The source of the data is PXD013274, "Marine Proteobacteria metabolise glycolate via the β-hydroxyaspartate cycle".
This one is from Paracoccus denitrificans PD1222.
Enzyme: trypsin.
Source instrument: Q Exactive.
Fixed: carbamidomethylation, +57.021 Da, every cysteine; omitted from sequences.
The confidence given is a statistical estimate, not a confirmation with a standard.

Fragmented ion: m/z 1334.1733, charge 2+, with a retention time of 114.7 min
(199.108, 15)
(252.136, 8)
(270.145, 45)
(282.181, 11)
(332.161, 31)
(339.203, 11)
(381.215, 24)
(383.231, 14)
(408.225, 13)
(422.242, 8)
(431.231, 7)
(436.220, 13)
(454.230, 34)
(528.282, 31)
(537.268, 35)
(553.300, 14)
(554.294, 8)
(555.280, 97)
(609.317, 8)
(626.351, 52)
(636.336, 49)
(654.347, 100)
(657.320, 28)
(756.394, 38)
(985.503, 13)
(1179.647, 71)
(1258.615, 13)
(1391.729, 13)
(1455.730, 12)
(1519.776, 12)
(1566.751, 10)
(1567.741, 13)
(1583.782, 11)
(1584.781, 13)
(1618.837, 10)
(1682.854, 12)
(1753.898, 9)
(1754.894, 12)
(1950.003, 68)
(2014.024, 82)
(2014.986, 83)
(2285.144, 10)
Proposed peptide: TPALGDVPYAVQM(ox)EPNLVVEFYAK
Match probability: 99%
Modifications: oxidation on M13
Calculated mass: 2666.3302 Da
Bond coverage: 14 of 23
Protein's organism: Paracoccus denitrificans
Fragment ions: b2 199.11, b3-H2O 252.14, b3 270.15, int. PAL 282.18, int. PYA 332.16, int. PALG 339.20, y3 381.22, b4 383.23, b5-H2O 422.24, int. VPYA 431.23, int. EPNL 454.23, y4 528.28, b6-H2O 537.27, int. PALGDV 553.30, b6 555.28, a7 626.35, b7-H2O 636.34, b7 654.35, y5 657.32, y6 756.39, b10 985.50, y10 1179.65, y12-CH4SO 1391.73, y12 1455.73, y13-CH4SO 1519.78, y13-NH3 1566.75, b15-H2O 1567.74, y13 1583.78, y13 M+1 1584.78, y14 1682.85, y15 1753.90, y15 M+1 1754.89, y17-CH4SO 1950.00, y17 2014.02, y20 2285.14